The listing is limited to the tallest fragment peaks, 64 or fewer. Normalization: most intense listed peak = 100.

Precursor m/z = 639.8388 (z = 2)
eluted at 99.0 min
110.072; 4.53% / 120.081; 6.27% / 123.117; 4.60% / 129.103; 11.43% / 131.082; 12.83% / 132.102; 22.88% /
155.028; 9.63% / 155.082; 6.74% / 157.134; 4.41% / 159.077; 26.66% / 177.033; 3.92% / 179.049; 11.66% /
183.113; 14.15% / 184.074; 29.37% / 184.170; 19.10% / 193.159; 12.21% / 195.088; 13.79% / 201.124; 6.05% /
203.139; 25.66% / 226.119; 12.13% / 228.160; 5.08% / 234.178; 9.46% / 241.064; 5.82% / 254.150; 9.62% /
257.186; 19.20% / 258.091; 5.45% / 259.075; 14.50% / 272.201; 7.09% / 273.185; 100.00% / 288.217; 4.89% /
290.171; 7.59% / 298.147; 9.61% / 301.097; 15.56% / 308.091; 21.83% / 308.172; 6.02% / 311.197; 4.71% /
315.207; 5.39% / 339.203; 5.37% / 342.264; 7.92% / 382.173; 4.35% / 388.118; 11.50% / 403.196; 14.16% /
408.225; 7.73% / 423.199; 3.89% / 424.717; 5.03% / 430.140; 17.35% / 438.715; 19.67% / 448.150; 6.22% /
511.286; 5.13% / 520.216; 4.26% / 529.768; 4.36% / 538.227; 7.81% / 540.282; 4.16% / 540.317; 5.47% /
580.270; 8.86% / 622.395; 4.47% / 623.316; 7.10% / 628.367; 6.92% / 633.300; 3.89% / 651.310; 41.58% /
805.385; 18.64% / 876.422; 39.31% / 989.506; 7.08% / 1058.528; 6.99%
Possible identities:
  GHLDDLPGALSAL (0.99)
Modified residues: none; Precursor error: +1.2 ppm; Share of listed intensity explained: 36%; Backbone bonds with an ion: 10 of 12; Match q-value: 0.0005; Neutral mass: 1277.663 Da; Order not fixed by the main ion series: G1-H2, P7-G8
Peak assignments: 651.31 b6 | 876.42 b9 | 203.14 y2 | 132.10 y1 | 438.72 b9(2+) | 805.39 b8 | 403.20 b8(2+) | 195.09 b2 | 226.12 internal PGA | 538.23 b5 | 290.17 y3 | 623.32 a6 | 989.51 b10 | 1058.53 b11-H2O | 628.37 y7 | 308.17 b3 | 339.20 internal LPGA | 110.07 imm H | 529.77 b11-H2O(2+) | 520.22 b5-H2O | 423.20 b4 | 633.30 b6-H2O

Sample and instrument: Species: Mus musculus. Sample details: material: liver; strain: C57BL/KS; genotype: Lepr db/+; health: lean control; time: age 15 weeks. The peptides were analyzed without enzymatic digestion. For these spectra the fragmentation method was HCD.